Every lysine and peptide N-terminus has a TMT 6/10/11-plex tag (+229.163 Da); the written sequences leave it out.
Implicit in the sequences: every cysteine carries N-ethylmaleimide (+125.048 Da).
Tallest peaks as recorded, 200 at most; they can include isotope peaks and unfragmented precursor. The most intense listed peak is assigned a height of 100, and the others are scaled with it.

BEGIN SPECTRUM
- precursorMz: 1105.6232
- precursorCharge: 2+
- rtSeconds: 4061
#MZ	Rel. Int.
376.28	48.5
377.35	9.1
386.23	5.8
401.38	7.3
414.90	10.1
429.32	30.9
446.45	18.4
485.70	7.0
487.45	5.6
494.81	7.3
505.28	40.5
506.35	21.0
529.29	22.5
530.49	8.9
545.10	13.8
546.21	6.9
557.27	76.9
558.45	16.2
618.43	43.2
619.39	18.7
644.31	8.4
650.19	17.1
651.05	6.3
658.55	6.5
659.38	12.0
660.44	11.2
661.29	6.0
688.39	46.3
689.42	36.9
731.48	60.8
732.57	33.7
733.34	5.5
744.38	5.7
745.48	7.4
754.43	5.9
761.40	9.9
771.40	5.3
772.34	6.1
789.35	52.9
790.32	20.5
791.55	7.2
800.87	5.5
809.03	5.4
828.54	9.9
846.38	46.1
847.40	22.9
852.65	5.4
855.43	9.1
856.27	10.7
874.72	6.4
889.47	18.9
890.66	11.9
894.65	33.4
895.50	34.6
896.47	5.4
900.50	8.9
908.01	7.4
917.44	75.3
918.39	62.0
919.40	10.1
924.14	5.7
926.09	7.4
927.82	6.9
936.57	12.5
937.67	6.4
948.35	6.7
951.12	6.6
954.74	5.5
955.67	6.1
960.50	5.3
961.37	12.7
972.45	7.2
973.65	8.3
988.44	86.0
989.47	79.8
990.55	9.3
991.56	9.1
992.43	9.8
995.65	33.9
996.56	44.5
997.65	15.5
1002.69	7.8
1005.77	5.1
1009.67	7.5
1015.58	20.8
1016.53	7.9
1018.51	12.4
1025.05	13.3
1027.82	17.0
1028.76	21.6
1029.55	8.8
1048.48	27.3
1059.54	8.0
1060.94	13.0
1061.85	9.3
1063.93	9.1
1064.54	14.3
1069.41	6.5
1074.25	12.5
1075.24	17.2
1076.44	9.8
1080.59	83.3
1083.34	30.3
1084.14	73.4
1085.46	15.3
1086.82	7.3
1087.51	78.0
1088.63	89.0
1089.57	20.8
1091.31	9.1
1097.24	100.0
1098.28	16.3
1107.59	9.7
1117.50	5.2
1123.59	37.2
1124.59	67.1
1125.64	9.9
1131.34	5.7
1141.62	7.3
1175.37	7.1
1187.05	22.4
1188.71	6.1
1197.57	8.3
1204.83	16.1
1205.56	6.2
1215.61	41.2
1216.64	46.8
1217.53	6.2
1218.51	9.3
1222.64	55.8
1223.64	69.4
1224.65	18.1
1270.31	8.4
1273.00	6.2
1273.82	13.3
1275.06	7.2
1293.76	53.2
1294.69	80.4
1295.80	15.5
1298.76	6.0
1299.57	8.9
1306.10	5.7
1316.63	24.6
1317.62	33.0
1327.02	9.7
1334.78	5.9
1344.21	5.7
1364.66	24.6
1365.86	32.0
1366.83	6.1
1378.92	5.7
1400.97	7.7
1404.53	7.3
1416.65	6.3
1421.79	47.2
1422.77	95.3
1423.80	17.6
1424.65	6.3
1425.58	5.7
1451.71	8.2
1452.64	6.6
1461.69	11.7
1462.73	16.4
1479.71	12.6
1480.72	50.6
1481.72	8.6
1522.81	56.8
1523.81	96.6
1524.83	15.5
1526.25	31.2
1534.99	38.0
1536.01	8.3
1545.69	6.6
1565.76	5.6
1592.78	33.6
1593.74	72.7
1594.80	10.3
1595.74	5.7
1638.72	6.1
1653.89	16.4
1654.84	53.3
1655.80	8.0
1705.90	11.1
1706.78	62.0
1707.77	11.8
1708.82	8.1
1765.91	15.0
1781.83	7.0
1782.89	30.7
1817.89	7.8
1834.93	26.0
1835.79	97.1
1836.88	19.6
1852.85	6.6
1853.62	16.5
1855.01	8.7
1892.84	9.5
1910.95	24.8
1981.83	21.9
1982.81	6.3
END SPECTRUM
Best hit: AQQMTGAAVQTYLLEK - 99%
Calculated mass: 2209.2182 Da; Intensity explained: 34%; Cleavages seen: 14 of 15; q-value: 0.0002; Protein's organism: Mus musculus; Stretches of unproven order: A1-Q2
Peak identities: 376.28 y1+; 505.28 y2+; 618.43 y3+; 731.48 y4+; 894.65 y5+; 995.65 y6+; 1123.59 y7+; 1222.64 y8+; 1293.76 y9+; 1364.66 y10+; 1421.79 y11+; 1522.81 y12+; 1653.89 y13+; 1781.83 y14+; 429.32 b2+; 557.27 b3+; 688.39 b4+; 789.35 b5+; 846.38 b6+; 917.44 b7+; 988.44 b8+; 1087.51 b9+; 1215.61 b10+; 1316.63 b11+; 1479.71 b12+; 1592.78 b13+; 1705.90 b14+; 1834.93 b15+; 1205.56 y8-NH3+; 771.40 b5-H2O+; 772.34 b5-NH3+; 1069.41 b9-H2O+; 1197.57 b10-H2O+; 1298.76 b11-H2O+; 1299.57 b11-NH3+; 1461.69 b12-H2O+; 1462.73 b12-NH3+; 1817.89 b15-NH3+; 529.29 a3+; 761.40 a5+; 889.47 a7+; 960.50 a8+; 1059.54 a9+; 1451.71 a12+; 377.35 y1+ isotope; 558.45 b3+ isotope; 619.39 y3+ isotope; 732.57 y4+ isotope; 790.32 b5+ isotope; 847.40 b6+ isotope

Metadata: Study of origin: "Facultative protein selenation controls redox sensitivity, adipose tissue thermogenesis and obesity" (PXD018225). Organism(s): Mus musculus. The proteins had been digested by trypsin. Precursors were fragmented using CID; instrument: LTQ Orbitrap Velos. MS2 resolution: low (0.5 m/z tolerance).